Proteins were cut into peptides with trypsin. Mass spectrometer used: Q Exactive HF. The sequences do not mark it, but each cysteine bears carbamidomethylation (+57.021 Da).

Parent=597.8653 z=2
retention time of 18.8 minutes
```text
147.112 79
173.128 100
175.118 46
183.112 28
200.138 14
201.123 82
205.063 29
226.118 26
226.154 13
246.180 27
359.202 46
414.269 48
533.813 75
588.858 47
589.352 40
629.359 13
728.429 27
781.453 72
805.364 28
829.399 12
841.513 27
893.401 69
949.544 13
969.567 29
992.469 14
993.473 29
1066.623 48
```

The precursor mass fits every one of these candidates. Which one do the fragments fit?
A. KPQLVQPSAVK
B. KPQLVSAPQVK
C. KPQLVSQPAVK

C, sequence KPQLVSQPAVK.

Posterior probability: 99%
Identified fragments: {"147.112": "y1", "226.118": "PQ internal", "226.154": "b2", "246.180": "y2", "414.269": "y4", "533.813": "y10^2", "588.858": "prec-H2O^2", "589.352": "prec-NH3^2", "629.359": "y6", "728.429": "y7", "781.453": "b7", "841.513": "y8", "949.544": "b9", "969.567": "y9", "1066.623": "y10"}